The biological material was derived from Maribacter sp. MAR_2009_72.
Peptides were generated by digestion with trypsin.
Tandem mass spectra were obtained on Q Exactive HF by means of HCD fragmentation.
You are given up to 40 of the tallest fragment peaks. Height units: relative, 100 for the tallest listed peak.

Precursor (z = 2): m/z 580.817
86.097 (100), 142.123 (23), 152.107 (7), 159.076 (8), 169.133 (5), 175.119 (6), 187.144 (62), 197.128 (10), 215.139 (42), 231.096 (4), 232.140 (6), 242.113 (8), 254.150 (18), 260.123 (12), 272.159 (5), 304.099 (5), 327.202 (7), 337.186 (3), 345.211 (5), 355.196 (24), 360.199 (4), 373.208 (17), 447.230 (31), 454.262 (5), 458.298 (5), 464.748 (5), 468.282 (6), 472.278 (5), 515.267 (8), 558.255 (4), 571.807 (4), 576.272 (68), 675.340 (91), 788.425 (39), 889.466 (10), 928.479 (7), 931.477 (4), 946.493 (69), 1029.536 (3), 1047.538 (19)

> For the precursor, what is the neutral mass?
1159.619 Da, which is the difference m/z − 1.00728 multiplied by 2.

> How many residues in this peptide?
A total of 11 residues.

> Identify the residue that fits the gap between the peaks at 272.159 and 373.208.
Gap 101.049: threonine (T), residue mass 101.048.

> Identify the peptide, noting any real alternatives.
* ITGTLVESQGR (99%)

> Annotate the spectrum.
175.12,y1+
232.14,y2+
360.20,y3+
447.23,y4+
576.27,y5+
675.34,y6+
788.43,y7+
889.47,y8+
946.49,y9+
1047.54,y10+
215.14,b2+
272.16,b3+
373.21,b4+
928.48,y9-H2O+
464.75,y9-H2O++
1029.54,y10-H2O+
515.27,y10-H2O++
197.13,b2-H2O+
254.15,b3-H2O+
355.20,b4-H2O+
468.28,b5-H2O+
187.14,a2+
345.21,a4+
571.81,prec-H2O++
159.08,int TG
242.11,int TGT-H2O
260.12,int TGT
86.10,L/I immonium

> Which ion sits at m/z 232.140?
m/z 232.140 is identified as y2+, representing the last 2 residues (GR), charge 1+.

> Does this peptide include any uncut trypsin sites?
No, none.

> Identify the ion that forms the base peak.
For m/z 86.097, the assignment is L/I immonium: the immonium ion of leucine or isoleucine.